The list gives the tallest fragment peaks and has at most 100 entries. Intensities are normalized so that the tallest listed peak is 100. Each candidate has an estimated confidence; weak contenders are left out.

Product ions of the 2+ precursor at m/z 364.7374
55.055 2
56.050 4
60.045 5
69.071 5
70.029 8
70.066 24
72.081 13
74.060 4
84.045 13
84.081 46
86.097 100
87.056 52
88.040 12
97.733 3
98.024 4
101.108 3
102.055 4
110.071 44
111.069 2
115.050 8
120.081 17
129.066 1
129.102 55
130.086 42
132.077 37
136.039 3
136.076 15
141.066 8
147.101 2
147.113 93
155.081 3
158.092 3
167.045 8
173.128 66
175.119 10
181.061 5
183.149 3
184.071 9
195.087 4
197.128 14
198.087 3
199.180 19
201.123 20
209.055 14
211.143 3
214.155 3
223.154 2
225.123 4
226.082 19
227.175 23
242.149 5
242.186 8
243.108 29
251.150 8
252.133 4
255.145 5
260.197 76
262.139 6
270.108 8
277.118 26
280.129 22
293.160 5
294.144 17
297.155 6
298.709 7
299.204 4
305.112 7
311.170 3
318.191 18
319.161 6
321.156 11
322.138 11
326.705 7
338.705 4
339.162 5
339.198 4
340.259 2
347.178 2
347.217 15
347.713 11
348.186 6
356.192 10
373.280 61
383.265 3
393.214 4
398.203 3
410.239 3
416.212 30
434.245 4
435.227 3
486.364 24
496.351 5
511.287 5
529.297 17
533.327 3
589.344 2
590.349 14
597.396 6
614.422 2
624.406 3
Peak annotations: 86.097: Imm-L/I | 147.113: y1 | 260.197: y2 | 373.280: y3 | 129.102: y1-H2O | 87.056: a2 | 84.081: Imm-K-NH3 | 130.086: y1-NH3 | 243.108: b3 | 486.364: y4 | 226.082: b3-NH3 | 84.045: Imm-Q-NH3 | 356.192: b4 | 115.050: b2 | 242.186: y2-H2O | 597.396: y5-NH3 | 339.162: b4-NH3 | 299.204: y5-NH3^2+ | 101.108: Imm-K | 340.259: internal IIL | 614.422: y5
Suggested sequence: GGQIILK
Est. probability: 70%
Other contenders: GGIQILK, probability 5%
These differ by one swap of neighbours.
Neutral mass: 727.460 Da

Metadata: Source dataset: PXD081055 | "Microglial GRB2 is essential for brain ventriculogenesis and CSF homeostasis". Sample: Mus musculus. Sample details: material: whole brain; genotype: wild type (Grb2 fl/fl control). Protease used: trypsin. How were the spectra acquired? On Q Exactive Plus, using HCD.